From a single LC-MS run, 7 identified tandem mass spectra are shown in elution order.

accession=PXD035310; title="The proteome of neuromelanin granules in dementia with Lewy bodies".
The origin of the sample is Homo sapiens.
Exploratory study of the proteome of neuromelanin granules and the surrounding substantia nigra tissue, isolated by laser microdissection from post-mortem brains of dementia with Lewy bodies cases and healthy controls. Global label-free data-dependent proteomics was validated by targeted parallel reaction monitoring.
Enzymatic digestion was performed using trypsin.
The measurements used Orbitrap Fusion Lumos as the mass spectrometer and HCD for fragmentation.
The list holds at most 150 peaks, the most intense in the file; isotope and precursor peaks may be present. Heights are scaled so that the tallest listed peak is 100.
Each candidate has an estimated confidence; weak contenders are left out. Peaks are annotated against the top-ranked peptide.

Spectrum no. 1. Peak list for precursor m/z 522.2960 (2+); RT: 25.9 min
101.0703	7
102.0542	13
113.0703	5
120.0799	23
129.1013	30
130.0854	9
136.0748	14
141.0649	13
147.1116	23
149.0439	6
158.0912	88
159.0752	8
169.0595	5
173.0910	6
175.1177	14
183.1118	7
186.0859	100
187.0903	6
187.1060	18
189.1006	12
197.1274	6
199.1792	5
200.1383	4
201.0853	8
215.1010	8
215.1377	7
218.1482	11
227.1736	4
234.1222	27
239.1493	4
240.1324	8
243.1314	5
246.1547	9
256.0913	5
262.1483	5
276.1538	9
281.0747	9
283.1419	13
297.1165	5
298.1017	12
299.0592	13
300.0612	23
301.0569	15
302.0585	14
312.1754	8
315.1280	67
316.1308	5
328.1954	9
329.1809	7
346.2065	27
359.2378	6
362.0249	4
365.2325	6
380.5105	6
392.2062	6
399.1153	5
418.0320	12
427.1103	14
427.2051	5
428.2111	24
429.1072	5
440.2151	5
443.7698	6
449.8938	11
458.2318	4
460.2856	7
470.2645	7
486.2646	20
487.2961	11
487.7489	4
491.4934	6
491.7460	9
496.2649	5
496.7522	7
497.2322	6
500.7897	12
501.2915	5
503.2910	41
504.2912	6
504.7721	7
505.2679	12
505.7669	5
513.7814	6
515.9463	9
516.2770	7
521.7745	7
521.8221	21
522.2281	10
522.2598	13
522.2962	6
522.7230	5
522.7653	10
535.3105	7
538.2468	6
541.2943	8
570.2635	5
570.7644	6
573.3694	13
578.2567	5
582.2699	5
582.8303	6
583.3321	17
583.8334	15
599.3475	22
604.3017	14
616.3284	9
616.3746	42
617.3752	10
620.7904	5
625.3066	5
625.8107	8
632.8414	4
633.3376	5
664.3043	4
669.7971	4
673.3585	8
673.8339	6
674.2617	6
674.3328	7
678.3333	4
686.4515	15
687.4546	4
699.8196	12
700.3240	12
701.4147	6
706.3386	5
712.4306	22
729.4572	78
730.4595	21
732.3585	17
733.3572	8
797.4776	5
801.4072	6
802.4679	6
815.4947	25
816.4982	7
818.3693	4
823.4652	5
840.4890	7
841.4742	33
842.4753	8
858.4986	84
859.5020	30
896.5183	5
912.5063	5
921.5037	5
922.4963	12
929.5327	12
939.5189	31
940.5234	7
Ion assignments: 101.0703 = imm. Q; 129.1013 = y1-H2O; 130.0854 = y1-NH3; 147.1116 = y1; 158.0912 = a2; 169.0595 = b2-NH3; 186.0859 = b2; 187.0903 = b2 M+1; 200.1383 = y2-H2O; 218.1482 = y2; 460.2856 = y4; 513.7814 = precursor-NH3²⁺; 522.2962 = precursor²⁺; 573.3694 = y5; 686.4515 = y6; 687.4546 = y6 M+1; 840.4890 = y8-H2O; 841.4742 = y8-NH3; 842.4753 = y8-NH3 M+1; 858.4986 = y8; 859.5020 = y8 M+1
Candidates: {"GQGDLLKNAK": "secure"}
Mass error: +0.3 ppm | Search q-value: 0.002 | Precursor neutral mass: 1042.577 Da

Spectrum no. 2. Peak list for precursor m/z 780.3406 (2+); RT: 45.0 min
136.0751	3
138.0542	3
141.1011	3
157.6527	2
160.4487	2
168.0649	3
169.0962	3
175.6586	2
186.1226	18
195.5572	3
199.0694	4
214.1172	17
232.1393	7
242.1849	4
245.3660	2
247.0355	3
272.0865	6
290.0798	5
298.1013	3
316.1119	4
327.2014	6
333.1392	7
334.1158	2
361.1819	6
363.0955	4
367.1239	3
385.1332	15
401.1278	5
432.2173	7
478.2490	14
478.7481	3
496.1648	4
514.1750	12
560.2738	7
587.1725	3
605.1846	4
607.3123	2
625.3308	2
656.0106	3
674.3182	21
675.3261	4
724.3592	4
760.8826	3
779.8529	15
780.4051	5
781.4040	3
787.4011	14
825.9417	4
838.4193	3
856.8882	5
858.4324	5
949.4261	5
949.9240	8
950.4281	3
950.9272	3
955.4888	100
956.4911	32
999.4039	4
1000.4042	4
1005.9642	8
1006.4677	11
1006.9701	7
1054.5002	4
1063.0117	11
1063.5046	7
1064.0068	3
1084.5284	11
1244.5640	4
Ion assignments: 141.1011 = internal-PA-CO; 169.0962 = internal-PA; 232.1393 = y2; 290.0798 = internal-C[Carbamidomethyl]E; 298.1013 = b3-H2O; 316.1119 = b3; 361.1819 = y3; 363.0955 = internal-SDC[Carbamidomethyl]; 432.2173 = y4; 478.2490 = y9²⁺; 478.7481 = y9²⁺ M+1; 560.2738 = y5; 587.1725 = b5-H2O; 605.1846 = b5; 674.3182 = y6; 675.3261 = y6 M+1; 787.4011 = y7; 858.4324 = y8; 955.4888 = y9; 956.4911 = y9 M+1; 1084.5284 = y10; 1244.5640 = y11
Candidates: {"[Acetyl]-ASDC[Carbamidomethyl]EPALNQAEGR": "secure"}
Mass error: -1.0 ppm | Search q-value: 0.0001 | Precursor neutral mass: 1558.667 Da

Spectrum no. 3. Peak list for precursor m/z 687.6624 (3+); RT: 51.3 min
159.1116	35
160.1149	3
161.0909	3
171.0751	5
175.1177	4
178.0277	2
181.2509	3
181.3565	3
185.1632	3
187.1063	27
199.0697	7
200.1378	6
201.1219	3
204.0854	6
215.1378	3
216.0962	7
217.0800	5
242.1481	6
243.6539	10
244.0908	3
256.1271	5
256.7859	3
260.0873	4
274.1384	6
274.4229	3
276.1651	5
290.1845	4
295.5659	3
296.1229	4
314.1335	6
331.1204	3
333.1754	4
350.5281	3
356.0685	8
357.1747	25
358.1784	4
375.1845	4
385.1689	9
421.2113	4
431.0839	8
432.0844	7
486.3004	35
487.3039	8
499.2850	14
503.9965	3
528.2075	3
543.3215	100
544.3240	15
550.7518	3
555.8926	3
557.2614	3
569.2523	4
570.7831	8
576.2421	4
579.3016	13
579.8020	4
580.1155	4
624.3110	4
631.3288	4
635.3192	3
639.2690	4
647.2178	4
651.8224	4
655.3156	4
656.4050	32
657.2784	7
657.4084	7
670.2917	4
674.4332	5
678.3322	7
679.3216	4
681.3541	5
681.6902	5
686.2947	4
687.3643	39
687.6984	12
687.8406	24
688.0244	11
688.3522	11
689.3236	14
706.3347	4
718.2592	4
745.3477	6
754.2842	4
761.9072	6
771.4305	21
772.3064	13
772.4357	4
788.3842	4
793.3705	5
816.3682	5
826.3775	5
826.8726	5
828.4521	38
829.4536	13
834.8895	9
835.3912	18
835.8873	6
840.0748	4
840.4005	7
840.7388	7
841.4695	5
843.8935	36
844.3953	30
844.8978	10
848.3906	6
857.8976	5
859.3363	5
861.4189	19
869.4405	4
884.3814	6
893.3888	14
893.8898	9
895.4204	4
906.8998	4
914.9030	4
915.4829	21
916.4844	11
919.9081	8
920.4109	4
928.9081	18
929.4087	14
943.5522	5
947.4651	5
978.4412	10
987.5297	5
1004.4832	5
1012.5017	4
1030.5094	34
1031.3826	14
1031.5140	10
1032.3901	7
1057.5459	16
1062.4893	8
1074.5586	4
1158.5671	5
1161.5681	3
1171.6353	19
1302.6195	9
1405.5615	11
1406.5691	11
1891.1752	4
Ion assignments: 159.1116 = a2; 160.1149 = a2 M+1; 175.1177 = y1; 187.1063 = b2; 199.0697 = internal-SE-H2O; 215.1378 = internal-LT; 216.0962 = internal-SQ; 217.0800 = internal-SE; 243.6539 = y4²⁺; 244.0908 = internal-QD; 256.1271 = b3-H2O; 260.0873 = internal-DSG; 274.1384 = b3; 276.1651 = y2; 296.1229 = internal-PSE-H2O; 314.1335 = internal-PSE; 331.1204 = internal-SQD; 357.1747 = b4-H2O; 358.1784 = b4-H2O M+1; 375.1845 = b4; 385.1689 = internal-PSEA; 486.3004 = y4; 487.3039 = y4 M+1; 543.3215 = y5; 544.3240 = y5 M+1; 570.7831 = y11-H2O²⁺; 656.4050 = y6; 657.4084 = y6 M+1; 678.3322 = y14-H2O²⁺; 771.4305 = y7; 772.4357 = y7 M+1; 816.3682 = b9; 828.4521 = y8; 829.4536 = y8 M+1; 834.8895 = y17-H2O²⁺; 835.3912 = y17-H2O²⁺ M+1; 835.8873 = y17-H2O²⁺ M+2; 843.8935 = y17²⁺; 844.3953 = y17²⁺ M+1; 844.8978 = y17²⁺ M+2; 915.4829 = y9; 916.4844 = y9 M+1; 1012.5017 = y10-H2O; 1030.5094 = y10; 1031.5140 = y10 M+1; 1158.5671 = y11; 1302.6195 = y13; 1405.5615 = b15; 1406.5691 = b15 M+1
Candidates: {"SVSTPSEAGSQDSGDLGPLTR": "secure"}
Mass error: -0.2 ppm | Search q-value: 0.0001 | Precursor neutral mass: 2059.965 Da

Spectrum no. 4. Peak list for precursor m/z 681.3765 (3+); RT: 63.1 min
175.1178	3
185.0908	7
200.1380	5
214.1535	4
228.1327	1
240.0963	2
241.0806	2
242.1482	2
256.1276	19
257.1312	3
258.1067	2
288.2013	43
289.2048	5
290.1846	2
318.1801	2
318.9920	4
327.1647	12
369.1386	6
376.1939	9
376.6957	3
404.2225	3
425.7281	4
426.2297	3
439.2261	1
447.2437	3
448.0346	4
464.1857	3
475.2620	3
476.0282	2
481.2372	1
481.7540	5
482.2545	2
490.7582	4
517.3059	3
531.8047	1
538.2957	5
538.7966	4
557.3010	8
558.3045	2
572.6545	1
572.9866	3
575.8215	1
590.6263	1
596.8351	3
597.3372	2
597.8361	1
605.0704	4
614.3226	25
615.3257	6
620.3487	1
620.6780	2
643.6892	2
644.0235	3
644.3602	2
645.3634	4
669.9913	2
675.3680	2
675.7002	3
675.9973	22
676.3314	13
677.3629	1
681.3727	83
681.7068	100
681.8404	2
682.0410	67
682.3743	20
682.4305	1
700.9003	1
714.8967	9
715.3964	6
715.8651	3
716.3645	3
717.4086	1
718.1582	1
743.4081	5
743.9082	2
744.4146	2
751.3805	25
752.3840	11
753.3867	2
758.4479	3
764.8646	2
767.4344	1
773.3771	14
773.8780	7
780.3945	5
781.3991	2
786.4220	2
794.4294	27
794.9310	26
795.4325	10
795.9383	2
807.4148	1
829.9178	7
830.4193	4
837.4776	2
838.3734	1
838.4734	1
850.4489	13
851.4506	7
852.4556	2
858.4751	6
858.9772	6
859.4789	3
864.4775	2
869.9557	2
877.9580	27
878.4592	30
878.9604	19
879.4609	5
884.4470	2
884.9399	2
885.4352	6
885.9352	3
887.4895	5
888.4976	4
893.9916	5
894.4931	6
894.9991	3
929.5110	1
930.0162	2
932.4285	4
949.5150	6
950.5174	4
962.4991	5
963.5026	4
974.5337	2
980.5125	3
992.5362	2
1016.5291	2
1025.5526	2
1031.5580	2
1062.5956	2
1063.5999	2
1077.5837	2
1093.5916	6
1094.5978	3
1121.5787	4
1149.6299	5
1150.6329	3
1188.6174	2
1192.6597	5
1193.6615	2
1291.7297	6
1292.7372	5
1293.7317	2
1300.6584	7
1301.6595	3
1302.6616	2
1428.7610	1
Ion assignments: 175.1178 = y1; 185.0908 = b2; 200.1380 = internal-AK; 228.1327 = b5²⁺; 256.1276 = b3; 257.1312 = b3 M+1; 288.2013 = y2; 289.2048 = y2 M+1; 327.1647 = b4; 376.1939 = y7²⁺; 376.6957 = y7²⁺ M+1; 425.7281 = y8²⁺; 426.2297 = y8²⁺ M+1; 439.2261 = internal-PNNL; 447.2437 = b9²⁺; 475.2620 = y9²⁺; 481.7540 = b10-H2O²⁺; 482.2545 = b10-H2O²⁺ M+1; 490.7582 = b10²⁺; 531.8047 = y10²⁺; 538.2957 = b11-H2O²⁺; 538.7966 = b11-H2O²⁺ M+1; 557.3010 = y5; 558.3045 = y5 M+1; 596.8351 = b12²⁺; 597.3372 = b12²⁺ M+1; 597.8361 = b12²⁺ M+2; 614.3226 = y6; 615.3257 = y6 M+1; 643.6892 = y19³⁺; 644.0235 = y19³⁺ M+1; 644.3602 = y19³⁺ M+2; 675.3680 = precursor-H2O³⁺; 675.7002 = precursor-H2O³⁺ M+1; 681.3727 = precursor³⁺; 681.7068 = precursor³⁺ M+1; 682.0410 = precursor³⁺ M+2; 682.3743 = precursor³⁺ M+3; 714.8967 = b14²⁺; 715.3964 = b14²⁺ M+1; 743.4081 = b15²⁺; 743.9082 = b15²⁺ M+1; 744.4146 = b15²⁺ M+2; 751.3805 = y7; 752.3840 = y7 M+1; 753.3867 = y7 M+2; 780.3945 = b8; 781.3991 = b8 M+1; 794.4294 = y15²⁺; 794.9310 = y15²⁺ M+1; 795.4325 = y15²⁺ M+2; 795.9383 = y15²⁺ M+3; 850.4489 = y8; 851.4506 = y8 M+1; 852.4556 = y8 M+2; 858.4751 = y16²⁺; 858.9772 = y16²⁺ M+1; 859.4789 = y16²⁺ M+2; 877.9580 = b18²⁺; 878.4592 = b18²⁺ M+1; 878.9604 = b18²⁺ M+2; 879.4609 = b18²⁺ M+3; 893.9916 = y17²⁺; 894.4931 = y17²⁺ M+1; 894.9991 = y17²⁺ M+2; 929.5110 = y18²⁺; 930.0162 = y18²⁺ M+1; 949.5150 = y9; 950.5174 = y9 M+1; 962.4991 = b10-H2O; 963.5026 = b10-H2O M+1; 980.5125 = b10; 1062.5956 = y10; 1063.5999 = y10 M+1; 1093.5916 = b11; 1094.5978 = b11 M+1; 1149.6299 = y11; 1150.6329 = y11 M+1; 1192.6597 = b12; 1193.6615 = b12 M+1; 1291.7297 = b13; 1292.7372 = b13 M+1; 1293.7317 = b13 M+2
Candidates: {"[Acetyl]-AAAAKPNNLSLVVHGPGDLR": "secure"}
Mass error: +0.4 ppm | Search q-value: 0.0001 | Precursor neutral mass: 2041.108 Da

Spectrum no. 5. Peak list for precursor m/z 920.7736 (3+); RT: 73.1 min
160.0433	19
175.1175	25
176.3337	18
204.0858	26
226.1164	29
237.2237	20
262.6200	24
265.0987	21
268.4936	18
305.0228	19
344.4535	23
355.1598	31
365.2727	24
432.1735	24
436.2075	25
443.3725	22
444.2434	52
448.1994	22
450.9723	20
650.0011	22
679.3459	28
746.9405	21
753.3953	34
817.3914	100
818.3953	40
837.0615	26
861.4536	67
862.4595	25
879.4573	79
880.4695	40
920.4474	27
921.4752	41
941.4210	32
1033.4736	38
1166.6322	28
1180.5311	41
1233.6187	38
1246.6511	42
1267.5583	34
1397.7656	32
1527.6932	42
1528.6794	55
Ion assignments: 175.1175 = y1; 226.1164 = internal-PQ; 355.1598 = internal-PQE; 679.3459 = b6; 753.3953 = y7-CH4SO; 817.3914 = y7; 818.3953 = y7 M+1; 837.0615 = y22³⁺; 861.4536 = b8-H2O; 862.4595 = b8-H2O M+1; 879.4573 = b8; 941.4210 = y16²⁺; 1033.4736 = y9; 1180.5311 = y10; 1233.6187 = b11; 1267.5583 = y11; 1527.6932 = y13
Candidates: {"NHNSLLSLPQEPYSFSEPAQQAM[Oxidation]R": "probable"}
Mass error: +0.6 ppm | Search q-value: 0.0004 | Precursor neutral mass: 2759.299 Da

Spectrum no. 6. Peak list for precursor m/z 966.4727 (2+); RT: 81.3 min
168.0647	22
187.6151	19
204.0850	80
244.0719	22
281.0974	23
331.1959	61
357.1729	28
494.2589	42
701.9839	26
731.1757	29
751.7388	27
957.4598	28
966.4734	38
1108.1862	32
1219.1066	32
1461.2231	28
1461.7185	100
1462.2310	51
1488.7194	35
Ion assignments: 331.1959 = y3; 357.1729 = b4; 494.2589 = y4; 957.4598 = precursor-H2O²⁺; 966.4734 = precursor²⁺; 1488.7194 = y12
Candidates: {"GIDASDYQTVQIFYPSK": "probable"}
Mass error: -0.2 ppm | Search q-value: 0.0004 | Precursor neutral mass: 1930.931 Da

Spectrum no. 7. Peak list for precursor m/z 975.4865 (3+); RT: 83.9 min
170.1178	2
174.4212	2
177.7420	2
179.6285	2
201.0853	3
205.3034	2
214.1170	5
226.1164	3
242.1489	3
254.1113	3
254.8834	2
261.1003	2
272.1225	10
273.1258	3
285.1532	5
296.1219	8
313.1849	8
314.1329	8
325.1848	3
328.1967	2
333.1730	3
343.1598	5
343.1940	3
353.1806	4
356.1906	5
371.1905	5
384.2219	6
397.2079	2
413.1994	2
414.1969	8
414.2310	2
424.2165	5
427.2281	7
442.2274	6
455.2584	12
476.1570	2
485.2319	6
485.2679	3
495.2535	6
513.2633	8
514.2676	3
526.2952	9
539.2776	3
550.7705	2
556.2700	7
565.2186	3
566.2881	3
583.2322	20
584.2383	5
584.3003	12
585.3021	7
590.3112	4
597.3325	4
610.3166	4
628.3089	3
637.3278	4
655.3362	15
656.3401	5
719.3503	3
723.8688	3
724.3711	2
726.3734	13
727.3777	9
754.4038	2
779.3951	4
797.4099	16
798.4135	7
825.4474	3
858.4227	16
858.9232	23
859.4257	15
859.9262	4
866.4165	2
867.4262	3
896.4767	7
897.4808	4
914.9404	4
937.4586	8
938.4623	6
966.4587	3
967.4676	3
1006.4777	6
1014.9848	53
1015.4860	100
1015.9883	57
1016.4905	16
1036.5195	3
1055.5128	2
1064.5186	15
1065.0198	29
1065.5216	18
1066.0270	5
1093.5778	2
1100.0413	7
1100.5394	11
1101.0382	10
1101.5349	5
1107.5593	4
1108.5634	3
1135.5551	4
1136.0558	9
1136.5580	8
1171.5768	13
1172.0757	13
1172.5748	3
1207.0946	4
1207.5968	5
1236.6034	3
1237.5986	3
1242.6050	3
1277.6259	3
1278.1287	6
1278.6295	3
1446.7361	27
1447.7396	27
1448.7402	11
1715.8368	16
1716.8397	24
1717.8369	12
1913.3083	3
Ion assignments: 201.0853 = b2; 214.1170 = internal-AAA; 242.1489 = internal-AAV; 254.1113 = b3-H2O; 272.1225 = b3; 273.1258 = b3 M+1; 285.1532 = internal-AAAA; 296.1219 = internal-PSE-H2O; 313.1849 = internal-AAVA; 314.1329 = internal-PSE; 333.1730 = y3; 343.1940 = a4; 353.1806 = b4-H2O; 371.1905 = b4; 413.1994 = internal-VPSE; 414.2310 = a5; 424.2165 = b5-H2O; 442.2274 = b5; 485.2679 = a6; 495.2535 = b6-H2O; 513.2633 = b6; 514.2676 = b6 M+1; 566.2881 = b7-H2O; 583.2322 = internal-PSEPGD; 584.2383 = internal-PSEPGD M+1; 584.3003 = b7; 585.3021 = b7 M+1; 590.3112 = y5; 637.3278 = b8-H2O; 655.3362 = b8; 656.3401 = b8 M+1; 719.3503 = y6; 723.8688 = y13²⁺; 724.3711 = y13²⁺ M+1; 726.3734 = b9; 727.3777 = b9 M+1; 779.3951 = b10-H2O; 797.4099 = b10; 798.4135 = b10 M+1; 858.4227 = y16²⁺; 858.9232 = y16²⁺ M+1; 859.4257 = y16²⁺ M+2; 859.9262 = y16²⁺ M+3; 866.4165 = y7; 896.4767 = b11; 897.4808 = b11 M+1; 937.4586 = y8; 938.4623 = y8 M+1; 966.4587 = y18²⁺; 1006.4777 = y19-NH3²⁺; 1014.9848 = y19²⁺; 1015.4860 = y19²⁺ M+1; 1015.9883 = y19²⁺ M+2; 1016.4905 = y19²⁺ M+3; 1036.5195 = y9; 1055.5128 = y20-H2O²⁺; 1064.5186 = y20²⁺; 1065.0198 = y20²⁺ M+1; 1065.5216 = y20²⁺ M+2; 1066.0270 = y20²⁺ M+3; 1100.0413 = y21²⁺; 1100.5394 = y21²⁺ M+1; 1101.0382 = y21²⁺ M+2; 1101.5349 = y21²⁺ M+3; 1107.5593 = y10; 1108.5634 = y10 M+1; 1135.5551 = y22²⁺; 1136.0558 = y22²⁺ M+1; 1136.5580 = y22²⁺ M+2; 1236.6034 = y11; 1237.5986 = y11 M+1; 1277.6259 = y26²⁺; 1278.1287 = y26²⁺ M+1; 1278.6295 = y26²⁺ M+2; 1446.7361 = y13; 1447.7396 = y13 M+1; 1448.7402 = y13 M+2; 1715.8368 = y16; 1716.8397 = y16 M+1; 1717.8369 = y16 M+2
Candidates: {"EAAVAAAAAAVPSEPGDPLEAVAFEEKEGK": "secure"}
Mass error: -2.5 ppm | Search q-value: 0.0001 | Precursor neutral mass: 2923.438 Da